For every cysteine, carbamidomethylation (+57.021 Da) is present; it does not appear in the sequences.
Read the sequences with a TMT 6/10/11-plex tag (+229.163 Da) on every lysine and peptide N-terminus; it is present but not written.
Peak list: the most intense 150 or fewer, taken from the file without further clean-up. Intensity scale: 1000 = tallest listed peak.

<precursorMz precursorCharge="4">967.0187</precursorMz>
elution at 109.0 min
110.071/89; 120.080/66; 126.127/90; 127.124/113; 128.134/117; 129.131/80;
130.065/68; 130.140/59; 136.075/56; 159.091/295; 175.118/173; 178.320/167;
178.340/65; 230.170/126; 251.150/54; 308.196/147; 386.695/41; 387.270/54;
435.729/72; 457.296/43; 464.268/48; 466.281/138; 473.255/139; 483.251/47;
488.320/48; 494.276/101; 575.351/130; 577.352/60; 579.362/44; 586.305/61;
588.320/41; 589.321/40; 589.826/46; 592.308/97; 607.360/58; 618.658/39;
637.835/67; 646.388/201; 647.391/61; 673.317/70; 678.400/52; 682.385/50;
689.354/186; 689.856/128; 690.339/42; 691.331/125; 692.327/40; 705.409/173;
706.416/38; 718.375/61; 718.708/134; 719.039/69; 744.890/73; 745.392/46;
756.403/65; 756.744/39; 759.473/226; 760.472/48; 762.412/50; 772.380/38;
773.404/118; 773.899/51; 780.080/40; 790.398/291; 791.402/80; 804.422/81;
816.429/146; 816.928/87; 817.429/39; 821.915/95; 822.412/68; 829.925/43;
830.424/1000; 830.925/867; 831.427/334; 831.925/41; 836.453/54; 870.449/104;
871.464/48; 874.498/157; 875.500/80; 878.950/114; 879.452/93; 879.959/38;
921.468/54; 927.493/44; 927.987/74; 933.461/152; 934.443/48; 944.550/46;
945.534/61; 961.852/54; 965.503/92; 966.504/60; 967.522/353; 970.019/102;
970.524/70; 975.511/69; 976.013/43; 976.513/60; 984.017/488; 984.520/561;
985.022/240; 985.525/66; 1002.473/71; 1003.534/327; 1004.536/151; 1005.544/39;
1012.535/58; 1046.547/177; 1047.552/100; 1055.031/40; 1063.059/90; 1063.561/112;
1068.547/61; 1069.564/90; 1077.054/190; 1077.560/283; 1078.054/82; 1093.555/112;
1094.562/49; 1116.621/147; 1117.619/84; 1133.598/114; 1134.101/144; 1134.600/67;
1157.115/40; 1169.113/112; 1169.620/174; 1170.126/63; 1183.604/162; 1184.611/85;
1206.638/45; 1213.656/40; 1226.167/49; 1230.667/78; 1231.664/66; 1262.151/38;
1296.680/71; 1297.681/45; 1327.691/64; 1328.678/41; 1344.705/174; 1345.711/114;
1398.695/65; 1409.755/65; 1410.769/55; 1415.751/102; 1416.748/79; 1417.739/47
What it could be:
#1 GADMSVPDEKGNPPLWLALANNLEDIASTLVR: near certain, 99%
PTMs: only the fixed ones
Formula: C165[13C]8H280N42[15N]2O53S
Theoretical neutral mass: 3864.0497 Da
Share of listed intensity explained: 65%
Backbone bonds with an ion: 24 of 31
Protein match: Rabankyrin-5 (ANKFY1, Q9P2R3)
Taxon: Homo sapiens
Order not shown by the fragments: G1-D3, M4-S5, P7-D8, E9-K10, P14-L15, L30-V31
Peak annotations: y(1) at 175.12, y(3) at 387.27, y(4) at 488.32, y(5) at 575.35, y(6) at 646.39, y(7) at 759.47, y(8) at 874.50, y(9) at 1003.53, y(10) at 1116.62, y(11) at 1230.67, y(12) at 1344.71, y(13) at 1415.75, b(3) at 473.26, b(5) at 691.33, b(6) at 790.40, b(8) at 1002.47, b(10)^2 at 744.89, b(11)^2 at 773.40, b(12)^2 at 830.42, b(13)^2 at 878.95, b(15)^2 at 984.02, b(16)^2 at 1077.05, b(17)^2 at 1133.60, b(18)^2 at 1169.11, y(11)-17 at 1213.66, y(12)-17 at 1327.69, y(14)-17^2 at 756.40, b(5)-18 at 673.32, b(6)-18 at 772.38, b(12)-17^2 at 821.92, b(13)-17^2 at 870.45, b(15)-17^2 at 975.51, b(16)-17^2 at 1068.55, internal PPL at 308.20, internal PPLW at 494.28, internal PPLWL at 607.36, internal PPLWLA at 678.40, immonium W at 159.09, cleaved tag at 230.17, reporter ion at 126.13, reporter ion at 127.12, reporter ion at 128.13, reporter ion at 129.13, reporter ion at 130.14, y(6)+i at 647.39, b(10)^2+i at 745.39, y(7)+i at 760.47, b(11)^2+i at 773.90, b(6)+i at 791.40, b(12)-17^2+i at 822.41, b(12)^2+i at 830.93, b(12)^2+2i at 831.43, b(12)^2+3i at 831.93, y(8)+i at 875.50, b(13)^2+i at 879.45, b(13)^2+2i at 879.96, b(15)-17^2+i at 976.01, b(15)-17^2+2i at 976.51, b(15)^2+i at 984.52, b(15)^2+2i at 985.02, b(15)^2+3i at 985.53, y(9)+i at 1004.54, y(9)+2i at 1005.54, b(16)^2+i at 1077.56, b(16)^2+2i at 1078.05, y(10)+i at 1117.62, b(17)^2+i at 1134.10, b(17)^2+2i at 1134.60, b(18)^2+i at 1169.62, b(18)^2+2i at 1170.13, y(11)+i at 1231.66, y(12)+i at 1345.71, y(13)+i at 1416.75

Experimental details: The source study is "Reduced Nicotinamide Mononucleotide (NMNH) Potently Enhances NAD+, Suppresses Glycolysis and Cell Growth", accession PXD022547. Sample species: Homo sapiens. Proteins were proteolysed with trypsin. Instrument and fragmentation method: Orbitrap Fusion Lumos, HCD.